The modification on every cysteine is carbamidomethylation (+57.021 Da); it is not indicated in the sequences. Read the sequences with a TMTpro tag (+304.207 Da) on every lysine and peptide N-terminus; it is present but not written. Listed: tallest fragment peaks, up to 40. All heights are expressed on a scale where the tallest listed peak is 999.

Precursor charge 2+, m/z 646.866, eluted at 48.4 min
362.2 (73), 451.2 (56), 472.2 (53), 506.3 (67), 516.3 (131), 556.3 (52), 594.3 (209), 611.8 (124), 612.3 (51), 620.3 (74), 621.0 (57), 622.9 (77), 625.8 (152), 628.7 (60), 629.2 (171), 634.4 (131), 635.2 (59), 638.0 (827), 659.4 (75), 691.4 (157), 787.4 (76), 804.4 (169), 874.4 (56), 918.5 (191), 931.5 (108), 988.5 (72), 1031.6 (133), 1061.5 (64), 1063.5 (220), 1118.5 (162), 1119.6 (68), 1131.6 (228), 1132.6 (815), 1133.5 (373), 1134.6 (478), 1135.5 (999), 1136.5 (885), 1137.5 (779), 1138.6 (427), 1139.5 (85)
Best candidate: GGSGAGLNLSR (near certain)
Mods: only the fixed ones; Monoisotopic mass: 1291.7169 Da; Share of listed intensity explained: 27%; Bonds covered: 9 of 10; Precursor neutral mass: 1291.717 Da; Residues whose order the peaks leave open: G4-A5
Ions assigned:
b1 362.2
y4-NH3 472.2
b3 506.3
b5 634.4
b5 13C 635.2
precursor-H2O²⁺ 638.0
y6 659.4
b6 691.4
y8 787.4
b7 804.4
y9 874.4
b8 918.5
y10 931.5
b9 1031.6
b10 1118.5
b10 13C 1119.6

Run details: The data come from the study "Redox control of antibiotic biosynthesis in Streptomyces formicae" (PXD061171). Material from Streptomyces formicae was analysed. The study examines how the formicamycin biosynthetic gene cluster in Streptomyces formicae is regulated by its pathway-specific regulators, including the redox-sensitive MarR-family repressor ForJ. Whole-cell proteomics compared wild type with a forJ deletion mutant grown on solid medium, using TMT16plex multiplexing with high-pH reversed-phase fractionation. The sample: material: whole-cell biomass; medium: SFM agar; time: 5 days growth. The enzyme used for digestion was trypsin. Instrument = Orbitrap Eclipse; fragmentation = CID. The fragment scans are low resolution (about ±0.5 m/z).